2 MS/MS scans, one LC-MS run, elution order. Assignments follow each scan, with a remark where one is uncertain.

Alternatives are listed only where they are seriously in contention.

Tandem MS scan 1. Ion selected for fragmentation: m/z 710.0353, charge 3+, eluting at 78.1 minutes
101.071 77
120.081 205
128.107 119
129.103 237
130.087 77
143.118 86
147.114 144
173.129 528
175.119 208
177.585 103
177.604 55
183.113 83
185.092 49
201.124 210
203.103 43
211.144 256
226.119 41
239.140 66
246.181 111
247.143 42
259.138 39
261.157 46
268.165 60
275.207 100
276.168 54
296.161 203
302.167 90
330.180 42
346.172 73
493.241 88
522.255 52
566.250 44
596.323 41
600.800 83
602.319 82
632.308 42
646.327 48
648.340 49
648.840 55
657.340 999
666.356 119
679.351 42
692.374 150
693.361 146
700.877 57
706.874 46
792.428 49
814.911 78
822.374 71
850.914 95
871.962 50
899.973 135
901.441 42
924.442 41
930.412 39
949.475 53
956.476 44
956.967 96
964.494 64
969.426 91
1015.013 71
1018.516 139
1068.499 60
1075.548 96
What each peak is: 147.114: y1 | 275.207: y2 | 602.319: y5 | 924.442: y7 | 600.800: y9++ | 657.340: y10++ | 706.874: y11++ | 814.911: y13++ | 899.973: y15++ | 964.494: y16++ | 1015.013: y17++ | 201.124: b2 | 129.103: y1-H2O | 130.087: y1-NH3 | 648.340: y10-H2O++ | 648.840: y10-NH3++ | 183.113: b2-H2O | 173.129: a2 | 302.167: a3 | 226.119: int QP | 101.071: imm Q
First choice: VTEGLTDVILYH(+57.02)QPDDKK
Assignment confidence: likely
Precursor neutral mass: 2127.084 Da

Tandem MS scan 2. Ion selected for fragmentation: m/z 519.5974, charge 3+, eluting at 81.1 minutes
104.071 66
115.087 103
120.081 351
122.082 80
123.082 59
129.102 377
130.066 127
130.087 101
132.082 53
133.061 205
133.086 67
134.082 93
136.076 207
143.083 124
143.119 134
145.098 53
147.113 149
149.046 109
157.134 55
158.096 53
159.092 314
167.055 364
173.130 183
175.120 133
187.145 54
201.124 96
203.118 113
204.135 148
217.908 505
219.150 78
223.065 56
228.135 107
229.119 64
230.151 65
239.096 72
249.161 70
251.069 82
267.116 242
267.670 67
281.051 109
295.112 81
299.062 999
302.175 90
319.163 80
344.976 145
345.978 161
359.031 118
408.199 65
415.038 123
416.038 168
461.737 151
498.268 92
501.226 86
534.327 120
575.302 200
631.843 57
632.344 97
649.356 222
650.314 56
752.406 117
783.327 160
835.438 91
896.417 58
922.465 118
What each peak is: 147.113: y1 | 534.327: y4 | 267.670: y4++ | 649.356: y5 | 835.438: y6 | 922.465: y7 | 461.737: y7++ | 575.302: y10++ | 631.843: y11++ | 295.112: b2 | 408.199: b3 | 129.102: y1-H2O | 130.087: y1-NH3 | 267.116: a2 | 498.268: prec-CH4SO+++ | 228.135: int IGG | 120.081: imm F | 159.092: imm W
First choice: M(+15.99)FIGGLSWDTTK(+57.02)K
Assignment confidence: likely
Lower-ranked matches: M(+15.99)FIGGLSWD(+57.02)TTKK (unlikely)
Localization is not certain.
Precursor neutral mass: 1555.770 Da

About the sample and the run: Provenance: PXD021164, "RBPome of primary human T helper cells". Biological source: Homo sapiens. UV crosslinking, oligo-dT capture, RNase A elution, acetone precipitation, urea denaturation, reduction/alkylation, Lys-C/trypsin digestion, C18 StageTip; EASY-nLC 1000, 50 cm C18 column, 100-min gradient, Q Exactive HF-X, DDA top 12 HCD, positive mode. Sample conditions: material: CD4+ T helper cells (TH0 culture); treatment: UV crosslinking; extract: oligo-dT RNA interactome capture eluate, RNase treated. Protein digestion was performed with trypsin. MS2 fragmentation method: HCD.